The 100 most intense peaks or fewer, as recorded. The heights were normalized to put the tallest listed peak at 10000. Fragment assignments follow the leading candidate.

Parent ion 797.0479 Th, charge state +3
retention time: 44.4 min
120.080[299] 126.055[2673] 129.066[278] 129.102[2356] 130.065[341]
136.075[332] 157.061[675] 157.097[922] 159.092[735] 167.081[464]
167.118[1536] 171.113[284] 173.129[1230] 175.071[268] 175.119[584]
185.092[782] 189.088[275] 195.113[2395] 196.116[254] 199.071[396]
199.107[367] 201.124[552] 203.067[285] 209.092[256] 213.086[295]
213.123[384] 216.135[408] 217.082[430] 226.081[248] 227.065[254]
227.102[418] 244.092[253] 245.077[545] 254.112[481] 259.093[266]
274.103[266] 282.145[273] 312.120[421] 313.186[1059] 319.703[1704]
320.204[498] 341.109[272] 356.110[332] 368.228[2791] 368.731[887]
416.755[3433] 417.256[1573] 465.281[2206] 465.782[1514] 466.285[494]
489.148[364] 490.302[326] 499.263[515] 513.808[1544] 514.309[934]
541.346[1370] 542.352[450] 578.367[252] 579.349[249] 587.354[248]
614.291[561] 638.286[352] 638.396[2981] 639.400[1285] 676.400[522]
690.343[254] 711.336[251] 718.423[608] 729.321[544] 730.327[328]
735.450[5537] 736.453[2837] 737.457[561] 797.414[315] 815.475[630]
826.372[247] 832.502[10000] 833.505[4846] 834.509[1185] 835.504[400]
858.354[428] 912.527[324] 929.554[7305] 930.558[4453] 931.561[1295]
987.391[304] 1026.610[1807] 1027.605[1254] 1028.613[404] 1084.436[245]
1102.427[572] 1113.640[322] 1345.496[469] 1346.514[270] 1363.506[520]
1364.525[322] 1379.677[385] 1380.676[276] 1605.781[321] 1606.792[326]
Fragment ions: y8 832.50, y9 929.55, y7 735.45, y8 isotope 833.51, y9 isotope 930.56, y8 2+ 416.76, y6 638.40, y7 isotope 736.45, y7 2+ 368.23, internal PP 195.11, y9 2+ 465.28, y10 1026.61, y6 2+ 319.70, y8 2+ isotope 417.26, y10 2+ 513.81, internal PP-CO 167.12, y9 2+ isotope 465.78, y5 541.35, y9 2nd isotope 931.56, y6 isotope 639.40, y10 isotope 1027.61, y8 2nd isotope 834.51, b3 313.19, y10 2+ isotope 514.31, b3 2+ 157.10, y7 2+ isotope 368.73, b2 185.09, immonium W 159.09, internal SS-H2O 157.06, y8-NH3 815.48, y7-NH3 718.42, y1 175.12, b9 1102.43, b5 614.29, y7 2nd isotope 737.46, internal DE 245.08, b6 729.32, b4 499.26, y6 2+ isotope 320.20, y9 2+ 2nd isotope 466.29, b2-H2O 167.08, y5 isotope 542.35, internal DE-CO 217.08, b7 858.35, internal SK 216.14, y10 2nd isotope 1028.61, internal DDEE 489.15, b6 isotope 730.33, internal PPPVV 490.30, y9-NH3 912.53, y11 1113.64, internal DS 203.07, internal VA 171.11, internal SPP 282.15, internal SS 175.07, internal EE 259.09, internal PP isotope 196.12, internal DE-H2O 227.07, internal PPPPVV 587.35
Assignment: PSKWDDEEDSSSPPPPPPVVAR, probability 0.99
Formula: C105H157N27O37
Matched intensity: 81%
Backbone bonds with an ion: 15 of 21
Protein: Eukaryotic translation initiation factor 3 subunit J (HCR1, A0AAN5YP48)
Protein positions: 3-24
Precursor neutral mass: 2388.122 Da
Peptide ends: one end was not made by the enzyme

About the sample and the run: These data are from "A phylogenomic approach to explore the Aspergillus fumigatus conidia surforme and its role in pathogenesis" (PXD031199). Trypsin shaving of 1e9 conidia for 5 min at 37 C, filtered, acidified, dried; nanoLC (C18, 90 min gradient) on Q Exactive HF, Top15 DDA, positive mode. Experimental condition: material: conidial surface peptides (trypsin shaving); medium: potato dextrose agar. The digesting enzyme was trypsin. MS instrument: Q Exactive HF.